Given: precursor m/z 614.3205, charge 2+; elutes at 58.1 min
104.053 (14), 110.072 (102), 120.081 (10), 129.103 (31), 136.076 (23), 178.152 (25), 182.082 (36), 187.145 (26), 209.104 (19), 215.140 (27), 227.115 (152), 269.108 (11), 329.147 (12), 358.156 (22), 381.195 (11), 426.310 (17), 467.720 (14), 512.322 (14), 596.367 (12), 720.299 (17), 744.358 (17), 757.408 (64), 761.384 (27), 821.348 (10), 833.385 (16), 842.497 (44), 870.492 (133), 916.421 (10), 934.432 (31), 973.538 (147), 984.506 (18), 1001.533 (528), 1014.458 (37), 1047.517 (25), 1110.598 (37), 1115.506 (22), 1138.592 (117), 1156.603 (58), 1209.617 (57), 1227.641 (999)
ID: RLLEMNLMHA
Estimated confidence: 99%
Modifications: none
Calculated monoisotopic mass: 1226.6264 Da
Explained intensity: 80%
Cleavages seen: 5 of 9
Protein match: Clathrin heavy chain 1 (CLTC, Q00610)
Residues: 583-592
Precursor neutral mass: 1226.626 Da
Peaks accounted for: 227.115 y2; 358.156 y3; 512.322 b4; 757.408 b6; 870.492 b7; 1001.533 b8; 1138.592 b9; 209.104 y2-H2O; 984.506 b8-NH3; 842.497 a7; 973.538 a8; 1110.598 a9; 1227.641 p; 104.053 immonium M; 110.072 immonium H

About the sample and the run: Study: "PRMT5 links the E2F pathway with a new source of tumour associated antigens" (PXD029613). The sample material stems from Homo sapiens. These are peptides measured without any protease digest. The instrument in this experiment was Orbitrap Fusion Lumos.